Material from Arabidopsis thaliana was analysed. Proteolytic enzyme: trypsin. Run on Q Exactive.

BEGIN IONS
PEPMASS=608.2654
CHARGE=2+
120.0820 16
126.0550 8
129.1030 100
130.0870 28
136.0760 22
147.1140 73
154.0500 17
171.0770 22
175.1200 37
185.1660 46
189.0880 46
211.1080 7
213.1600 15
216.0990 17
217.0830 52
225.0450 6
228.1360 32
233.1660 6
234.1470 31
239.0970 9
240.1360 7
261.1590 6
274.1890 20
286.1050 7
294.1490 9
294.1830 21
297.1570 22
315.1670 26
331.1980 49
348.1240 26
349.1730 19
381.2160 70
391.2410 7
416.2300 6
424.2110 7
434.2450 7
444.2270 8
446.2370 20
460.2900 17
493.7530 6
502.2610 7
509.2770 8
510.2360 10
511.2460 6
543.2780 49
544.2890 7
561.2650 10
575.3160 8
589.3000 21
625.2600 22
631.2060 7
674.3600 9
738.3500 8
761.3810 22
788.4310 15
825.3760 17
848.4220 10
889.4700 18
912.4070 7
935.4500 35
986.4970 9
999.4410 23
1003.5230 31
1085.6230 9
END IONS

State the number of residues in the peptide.
Number of residues: 11.

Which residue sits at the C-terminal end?
Arginine, symbol R.

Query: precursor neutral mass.
M = (m/z − 1.00728) × 2 = 1214.516 Da.

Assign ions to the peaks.
y1 = 175.1200, y4 = 510.2360, y5 = 625.2600, y6 = 738.3500, y7 = 825.3760, y8 = 912.4070, y9 = 999.4410, b2 = 217.0830, y4-CH4SO = 446.2370, y5-CH4SO = 561.2650, y7-CH4SO = 761.3810, y9-CH4SO = 935.4500, b3-H2O = 286.1050, a2 = 189.0880

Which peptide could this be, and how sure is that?
SESSSLDTM[Oxidation]SR, very high, 99%

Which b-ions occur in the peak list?
b2.

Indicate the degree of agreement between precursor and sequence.
The deviation from the calculated m/z of 608.2615 is +6.4 ppm.

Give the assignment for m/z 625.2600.
At m/z 625.2600: y5, corresponding to the last 5 residues (DTMSR), charge 1+.

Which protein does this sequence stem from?
MAP3K-like protein kinase (C7A10.410, O23190), residues 574 to 584; the same sequence is also encoded elsewhere (other genes: 4).